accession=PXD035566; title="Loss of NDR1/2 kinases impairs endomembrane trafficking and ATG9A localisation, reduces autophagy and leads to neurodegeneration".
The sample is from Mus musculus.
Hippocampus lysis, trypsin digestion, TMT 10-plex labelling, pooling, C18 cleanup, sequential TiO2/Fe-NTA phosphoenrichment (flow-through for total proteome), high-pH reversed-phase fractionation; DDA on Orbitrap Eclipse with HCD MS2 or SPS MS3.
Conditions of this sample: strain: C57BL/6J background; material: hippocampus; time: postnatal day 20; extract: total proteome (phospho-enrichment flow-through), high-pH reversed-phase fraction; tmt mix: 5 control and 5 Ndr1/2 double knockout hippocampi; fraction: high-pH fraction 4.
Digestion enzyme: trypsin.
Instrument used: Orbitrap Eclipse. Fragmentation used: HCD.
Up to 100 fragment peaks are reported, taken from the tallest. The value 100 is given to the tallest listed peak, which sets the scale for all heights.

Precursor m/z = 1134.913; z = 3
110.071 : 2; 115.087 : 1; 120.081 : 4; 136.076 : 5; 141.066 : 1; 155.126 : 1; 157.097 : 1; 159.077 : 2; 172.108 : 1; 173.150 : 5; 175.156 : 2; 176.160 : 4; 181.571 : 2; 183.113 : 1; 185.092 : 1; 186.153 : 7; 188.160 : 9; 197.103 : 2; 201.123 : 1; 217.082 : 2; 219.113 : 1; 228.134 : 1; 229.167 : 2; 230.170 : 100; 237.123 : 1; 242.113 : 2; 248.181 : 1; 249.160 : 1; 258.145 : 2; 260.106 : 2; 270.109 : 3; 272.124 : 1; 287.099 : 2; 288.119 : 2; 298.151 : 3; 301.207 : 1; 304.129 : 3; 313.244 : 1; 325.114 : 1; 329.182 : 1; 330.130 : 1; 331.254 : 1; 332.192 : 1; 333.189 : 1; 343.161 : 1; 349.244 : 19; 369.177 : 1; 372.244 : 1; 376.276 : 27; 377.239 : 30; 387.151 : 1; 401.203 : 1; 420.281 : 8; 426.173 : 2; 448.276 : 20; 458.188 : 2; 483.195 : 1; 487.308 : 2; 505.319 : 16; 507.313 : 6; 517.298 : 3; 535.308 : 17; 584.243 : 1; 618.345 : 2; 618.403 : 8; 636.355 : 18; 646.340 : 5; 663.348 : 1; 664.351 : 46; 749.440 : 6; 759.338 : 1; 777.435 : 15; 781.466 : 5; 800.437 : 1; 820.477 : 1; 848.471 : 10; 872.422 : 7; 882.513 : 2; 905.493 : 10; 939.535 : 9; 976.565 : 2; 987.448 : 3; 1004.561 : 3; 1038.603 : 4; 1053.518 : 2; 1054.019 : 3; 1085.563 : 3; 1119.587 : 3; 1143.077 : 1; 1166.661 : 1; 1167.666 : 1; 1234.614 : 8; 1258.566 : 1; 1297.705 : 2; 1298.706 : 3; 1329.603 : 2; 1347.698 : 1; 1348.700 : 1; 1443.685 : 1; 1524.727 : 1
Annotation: 376.276 = y(1), 505.319 = y(2), 618.403 = y(3), 781.466 = y(4), 882.513 = y(5), 939.535 = y(6), 1038.603 = y(7), 1166.661 = y(8), 1297.705 = y(9), 377.239 = b(1), 448.276 = b(2), 535.308 = b(3), 664.351 = b(4), 777.435 = b(5), 848.471 = b(6), 905.493 = b(7), 1004.561 = b(8), 1119.587 = b(9), 1234.614 = b(10), 1347.698 = b(11), 1053.518 = b(19)²⁺, 487.308 = y(2)-H2O, 517.298 = b(3)-H2O, 646.340 = b(4)-H2O, 349.244 = a(1), 420.281 = a(2), 507.313 = a(3), 636.355 = a(4), 749.440 = a(5), 820.477 = a(6), 976.565 = a(8), 141.066 = internal AS-H2O, 157.097 = internal GV, 159.077 = internal AS, 217.082 = internal SE, 228.134 = internal QV, 258.145 = internal VGT, 260.106 = internal MQ, 270.109 = internal ASE-H2O, 272.124 = internal GVD, 287.099 = internal GND, 288.119 = internal ASE, 330.130 = internal VDD, 343.161 = internal AGVD, 387.151 = internal GVDD, 401.203 = internal ASEI, 120.081 = imm F, 136.076 = imm Y, 230.170 = intact tag, 1054.019 = b(19)²⁺+i, 1167.666 = y(8)+i, 1298.706 = y(9)+i, 1348.700 = b(11)+i
Plausible peptides:
#1 [TMT6plex]-FASEIAGVDDLGTTGRGNDMQVGTYIEK[TMT6plex]	0.99
Modified residues: a TMT 6/10/11-plex tag on the N-terminus and a TMT 6/10/11-plex tag on K28
Calculated mass: 3401.7179 Da
Intensity explained: 82%
Bonds covered: 20 of 27
Protein match: NADH-ubiquinone oxidoreductase 75 kDa subunit, mitochondrial (Ndufs1, Q91VD9)
Protein positions: 185-212
Taxon: Mus musculus
Measured neutral mass: 3401.717 Da
Order not shown by the fragments: G12-D19